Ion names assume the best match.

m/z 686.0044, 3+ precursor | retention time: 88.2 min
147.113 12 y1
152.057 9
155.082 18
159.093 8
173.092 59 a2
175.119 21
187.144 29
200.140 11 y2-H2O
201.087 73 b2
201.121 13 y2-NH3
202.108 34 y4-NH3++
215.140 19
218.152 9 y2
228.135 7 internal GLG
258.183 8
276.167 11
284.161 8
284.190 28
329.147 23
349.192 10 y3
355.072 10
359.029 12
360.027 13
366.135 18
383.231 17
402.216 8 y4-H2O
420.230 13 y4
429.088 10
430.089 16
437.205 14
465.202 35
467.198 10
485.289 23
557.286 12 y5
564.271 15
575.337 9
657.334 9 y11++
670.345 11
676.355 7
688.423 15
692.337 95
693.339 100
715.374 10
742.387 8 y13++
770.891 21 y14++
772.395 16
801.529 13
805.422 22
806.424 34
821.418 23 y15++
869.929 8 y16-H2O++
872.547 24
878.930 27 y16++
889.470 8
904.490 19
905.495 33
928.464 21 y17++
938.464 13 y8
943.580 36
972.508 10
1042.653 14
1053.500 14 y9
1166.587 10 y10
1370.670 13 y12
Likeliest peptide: AEVDTGLGFLDHMLHAMAK (secure, 99%)
Chemical formula: C90H142N24O27S2
Precursor error: -0.2 ppm
Share of listed intensity explained: 33%
Bond coverage: 15 of 18
From protein: Imidazoleglycerol-phosphate dehydratase (IGP-DH, D7FNK5)
Protein's organism: Ectocarpus siliculosus

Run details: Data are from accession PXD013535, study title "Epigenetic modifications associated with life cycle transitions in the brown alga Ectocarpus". Organism(s): Ectocarpus siliculosus. The sample: strain: Ec32; material: histones from isolated nuclei; extract: acid-extracted histones, SDS-PAGE gel band, protease digest. The proteins underwent trypsin digestion. Instrument and fragmentation method: Q Exactive HF-X, HCD.